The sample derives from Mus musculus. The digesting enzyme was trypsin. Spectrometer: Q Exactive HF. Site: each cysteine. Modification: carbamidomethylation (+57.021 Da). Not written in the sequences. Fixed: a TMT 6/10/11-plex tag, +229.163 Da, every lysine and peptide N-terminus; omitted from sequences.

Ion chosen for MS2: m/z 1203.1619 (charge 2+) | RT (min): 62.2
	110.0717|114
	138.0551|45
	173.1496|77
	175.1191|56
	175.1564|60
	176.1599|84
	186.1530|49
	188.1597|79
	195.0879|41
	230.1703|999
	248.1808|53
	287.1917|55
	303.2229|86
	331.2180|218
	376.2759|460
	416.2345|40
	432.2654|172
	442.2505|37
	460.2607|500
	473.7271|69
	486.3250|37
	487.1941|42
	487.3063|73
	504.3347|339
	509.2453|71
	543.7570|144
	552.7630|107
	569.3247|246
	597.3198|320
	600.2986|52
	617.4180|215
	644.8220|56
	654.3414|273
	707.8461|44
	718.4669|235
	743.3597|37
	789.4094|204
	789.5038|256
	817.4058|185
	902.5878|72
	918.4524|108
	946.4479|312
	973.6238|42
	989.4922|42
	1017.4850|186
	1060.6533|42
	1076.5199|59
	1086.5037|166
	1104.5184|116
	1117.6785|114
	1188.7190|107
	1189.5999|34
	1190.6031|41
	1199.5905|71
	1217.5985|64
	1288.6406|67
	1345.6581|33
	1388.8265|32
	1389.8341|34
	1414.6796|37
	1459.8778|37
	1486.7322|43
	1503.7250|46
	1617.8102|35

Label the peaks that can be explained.
376.2759 y1
504.3347 y2
617.4180 y3
718.4669 y4
789.5038 y5
902.5878 y6
973.6238 y7
1060.6533 y8
1117.6785 y9
1188.7190 y10
1388.8265 y12
1459.8778 y13
331.2180 b1
460.2607 b2
597.3198 b3
654.3414 b4
817.4058 b5
946.4479 b6
1017.4850 b7
1104.5184 b8
1217.5985 b9
1288.6406 b10
644.8220 b10(2+)
1345.6581 b11
1503.7250 b13
486.3250 y2-H2O
487.3063 y2-NH3
442.2505 b2-H2O
1086.5037 b8-H2O
1199.5905 b9-H2O
600.2986 b9-H2O(2+)
1414.6796 b12-H2O
707.8461 b12-H2O(2+)
743.3597 b13-H2O(2+)
303.2229 a1
432.2654 a2
569.3247 a3
789.4094 a5
918.4524 a6
989.4922 a7
1076.5199 a8
1189.5999 a9
195.0879 int HG
487.1941 int EHGY
110.0717 imm. H
230.1703 cleaved tag
1190.6031 a9 13C
1389.8341 y12 13C

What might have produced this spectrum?
TEHGYEASIAGSAIATLQK [confident, 99%]

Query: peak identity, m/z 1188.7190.
You are looking at y10 at m/z 1188.7190, which corresponds to the last 10 residues (AGSAIATLQK), charge 1+.

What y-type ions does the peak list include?
y1, y2, y3, y4, y5, y6, y7, y8, y9, y10, y12 and y13.